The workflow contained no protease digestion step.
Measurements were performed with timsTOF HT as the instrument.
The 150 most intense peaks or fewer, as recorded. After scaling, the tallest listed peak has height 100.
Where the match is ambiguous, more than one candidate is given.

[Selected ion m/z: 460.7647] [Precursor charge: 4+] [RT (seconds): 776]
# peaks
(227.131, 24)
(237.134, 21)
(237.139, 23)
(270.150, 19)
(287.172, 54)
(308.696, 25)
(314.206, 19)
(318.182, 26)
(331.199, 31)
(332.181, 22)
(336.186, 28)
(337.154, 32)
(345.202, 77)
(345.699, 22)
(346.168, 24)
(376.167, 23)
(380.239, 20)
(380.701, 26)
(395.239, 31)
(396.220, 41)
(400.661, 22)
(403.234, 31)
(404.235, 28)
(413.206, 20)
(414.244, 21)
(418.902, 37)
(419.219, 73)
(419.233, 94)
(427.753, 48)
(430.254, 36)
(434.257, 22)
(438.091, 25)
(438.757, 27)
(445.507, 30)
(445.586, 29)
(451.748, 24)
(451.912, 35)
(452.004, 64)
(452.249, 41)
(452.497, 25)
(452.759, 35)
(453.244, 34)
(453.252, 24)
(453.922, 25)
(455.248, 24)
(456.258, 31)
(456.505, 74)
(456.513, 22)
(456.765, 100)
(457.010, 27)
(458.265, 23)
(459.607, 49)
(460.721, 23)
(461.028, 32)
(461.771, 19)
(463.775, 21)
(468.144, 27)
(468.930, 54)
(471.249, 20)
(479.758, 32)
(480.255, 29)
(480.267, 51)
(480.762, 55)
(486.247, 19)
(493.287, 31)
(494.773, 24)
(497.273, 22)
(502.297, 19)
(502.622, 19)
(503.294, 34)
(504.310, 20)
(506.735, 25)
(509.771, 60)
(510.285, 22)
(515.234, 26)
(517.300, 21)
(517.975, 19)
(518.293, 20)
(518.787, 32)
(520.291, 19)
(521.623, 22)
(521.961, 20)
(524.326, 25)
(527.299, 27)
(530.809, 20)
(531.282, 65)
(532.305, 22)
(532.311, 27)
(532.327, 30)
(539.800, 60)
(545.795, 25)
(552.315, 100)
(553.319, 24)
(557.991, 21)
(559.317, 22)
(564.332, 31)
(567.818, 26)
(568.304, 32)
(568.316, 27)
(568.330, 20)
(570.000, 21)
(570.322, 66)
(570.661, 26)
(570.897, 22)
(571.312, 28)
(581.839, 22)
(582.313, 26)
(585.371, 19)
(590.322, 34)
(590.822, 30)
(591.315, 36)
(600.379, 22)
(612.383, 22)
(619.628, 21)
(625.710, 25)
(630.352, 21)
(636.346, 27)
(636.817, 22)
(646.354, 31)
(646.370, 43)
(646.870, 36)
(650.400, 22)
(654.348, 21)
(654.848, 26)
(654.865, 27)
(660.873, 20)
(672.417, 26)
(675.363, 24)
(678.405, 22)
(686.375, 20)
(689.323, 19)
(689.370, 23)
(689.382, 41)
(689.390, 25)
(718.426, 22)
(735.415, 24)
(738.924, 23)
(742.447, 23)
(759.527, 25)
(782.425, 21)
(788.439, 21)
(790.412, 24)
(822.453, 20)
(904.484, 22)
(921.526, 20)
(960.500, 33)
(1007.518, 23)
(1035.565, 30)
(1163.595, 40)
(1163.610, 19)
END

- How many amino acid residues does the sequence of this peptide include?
  Number of residues: 17.

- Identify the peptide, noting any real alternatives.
  1. QNKVVHVNGFGKITGKN (0.99)

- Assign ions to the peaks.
  227.131 -> b4-NH3(2+), 287.172 -> TGK internal, 318.182 -> y3, 403.234 -> b7(2+), 419.219 -> y4, 451.748 -> b8-NH3(2+), 452.249 -> y9-H2O(2+), 453.244 -> b4-NH3, 456.258 -> parent-H2O(4+), 456.505 -> parent-NH3(4+), 456.513 -> parent-H2O(4+)+i, 479.758 -> b9-H2O(2+), 480.255 -> b9-H2O(2+)+i, 480.267 -> b9-NH3(2+), 509.771 -> y10-NH3(2+), 518.293 -> y10(2+), 527.299 -> b15(3+), 532.311 -> y5, 552.315 -> b5-NH3, 553.319 -> b5-NH3+i, 567.818 -> y11(2+), 568.316 -> y11(2+)+i, 570.000 -> b16(3+), 582.313 -> b11-NH3(2+), 636.346 -> y12(2+), 646.354 -> b12-NH3(2+), 654.865 -> b12(2+), 689.370 -> b6-NH3, 735.415 -> y14(2+), 788.439 -> b7-NH3, 904.484 -> y9-NH3, 921.526 -> y9, 1035.565 -> y10, 1163.595 -> b11-NH3

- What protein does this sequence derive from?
  Dihydrolipoyl dehydrogenase, mitochondrial (Dld, O08749), residues 144 to 160.

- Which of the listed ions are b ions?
  b7, b12, b15 and b16.

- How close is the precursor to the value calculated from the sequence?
  The m/z calculates to 460.7602, so the error is +9.9 ppm.